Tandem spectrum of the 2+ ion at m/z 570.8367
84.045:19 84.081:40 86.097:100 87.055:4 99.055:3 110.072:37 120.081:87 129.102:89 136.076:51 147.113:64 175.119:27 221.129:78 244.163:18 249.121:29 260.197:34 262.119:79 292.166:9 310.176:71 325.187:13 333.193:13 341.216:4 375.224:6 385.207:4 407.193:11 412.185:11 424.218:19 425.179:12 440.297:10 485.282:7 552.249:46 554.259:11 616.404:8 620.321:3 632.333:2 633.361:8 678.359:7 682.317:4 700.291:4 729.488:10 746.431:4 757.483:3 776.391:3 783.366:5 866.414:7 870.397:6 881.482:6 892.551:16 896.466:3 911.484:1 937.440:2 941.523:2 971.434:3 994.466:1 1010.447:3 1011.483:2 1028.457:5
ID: TFYLIKDIK
Estimated confidence: 99%
Alternative assignments: none
PTMs: none
Chemical formula: C56H89N11O14
Explained intensity: 56%
Backbone bonds with an ion: 6 of 8
Source protein: Pescadillo homolog (Pes1, Q9EQ61)
Protein positions: 63-71
Taxon: Mus musculus
Observed mass: 1139.659 Da
Order taken from the database: T1-F2, I5-K6
Peak annotations:
84.045 19 ?
84.081 40 K-NH3 immonium
86.097 100 L/I immonium
87.055 4 ?
99.055 3 ?
110.072 37 ?
120.081 87 F immonium
129.102 89 y1-H2O
136.076 51 Y immonium
147.113 64 y1
175.119 27 ?
221.129 78 a2
244.163 18 ?
249.121 29 b2
260.197 34 y2
262.119 79 ?
292.166 9 ?
310.176 71 ?
325.187 13 ?
333.193 13 ?
341.216 4 ?
375.224 6 y3
385.207 4 ?
407.193 11 ?
412.185 11 b3
424.218 19 ?
425.179 12 ?
440.297 10 ?
485.282 7 ?
552.249 46 ?
554.259 11 ?
616.404 8 y5
620.321 3 ?
632.333 2 ?
633.361 8 ?
678.359 7 ?
682.317 4 ?
700.291 4 ?
729.488 10 y6
746.431 4 ?
757.483 3 ?
776.391 3 ?
783.366 5 ?
866.414 7 ?
870.397 6 ?
881.482 6 b7
892.551 16 y7
896.466 3 ?
911.484 1 ?
937.440 2 ?
941.523 2 ?
971.434 3 ?
994.466 1 ?
1010.447 3 ?
1011.483 2 ?
1028.457 5 ?

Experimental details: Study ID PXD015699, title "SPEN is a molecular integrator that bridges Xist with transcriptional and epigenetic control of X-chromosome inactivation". Sample source (organism): Mus musculus. Digestion was done with trypsin. The instrument in this experiment was Q Exactive HF-X; ions were fragmented by HCD.